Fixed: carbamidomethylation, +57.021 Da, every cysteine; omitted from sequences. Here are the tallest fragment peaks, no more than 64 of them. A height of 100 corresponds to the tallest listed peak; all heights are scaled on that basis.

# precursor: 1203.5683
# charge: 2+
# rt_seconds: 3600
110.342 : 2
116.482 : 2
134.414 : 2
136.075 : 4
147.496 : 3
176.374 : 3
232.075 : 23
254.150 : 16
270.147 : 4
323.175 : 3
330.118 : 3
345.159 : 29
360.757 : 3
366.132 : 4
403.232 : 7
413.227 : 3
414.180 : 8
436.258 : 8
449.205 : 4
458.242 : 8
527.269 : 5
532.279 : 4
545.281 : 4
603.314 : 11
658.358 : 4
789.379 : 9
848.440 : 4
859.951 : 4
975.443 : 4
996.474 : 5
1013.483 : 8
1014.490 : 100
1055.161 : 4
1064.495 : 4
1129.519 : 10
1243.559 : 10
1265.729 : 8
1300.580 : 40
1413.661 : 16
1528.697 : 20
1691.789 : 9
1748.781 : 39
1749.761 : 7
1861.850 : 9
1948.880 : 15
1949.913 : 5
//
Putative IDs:
- ACLISLGYDIGNDPQGEAEFAR(+10) (confidence 0.99)
Modifications: a heavy SILAC label on R22
Elemental formula: C97[13C]6H158N24[15N]4O36S
Monoisotopic mass: 2405.1197 Da
Intensity explained: 76%
Cleavages seen: 15 of 21
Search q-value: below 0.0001
Measured neutral mass: 2405.122 Da
Peak identities: 403.232 -> y3 | 532.279 -> y4 | 603.314 -> y5 | 789.379 -> y7 | 1014.490 -> y9 | 1129.519 -> y10 | 1243.559 -> y11 | 1300.580 -> y12 | 1413.661 -> y13 | 1528.697 -> y14 | 1748.781 -> y16 | 1861.850 -> y17 | 1948.880 -> y18 | 232.075 -> b2 | 345.159 -> b3 | 458.242 -> b4 | 545.281 -> b5 | 658.358 -> b6 | 996.474 -> y9-H2O | 527.269 -> b5-H2O | 449.205 -> int(LGYD) | 136.075 -> imm. Y

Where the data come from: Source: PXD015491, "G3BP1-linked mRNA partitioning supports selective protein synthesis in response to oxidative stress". Source organism: Homo sapiens. The sample: strain: PC-3; material: cells; extract: streptavidin pull-down of APEX-biotinylated proteins; silac mix: light empty-vector APEX control and heavy APEX-G3BP1. The proteins had been digested by trypsin. Data were collected with HCD fragmentation on Orbitrap Fusion Lumos.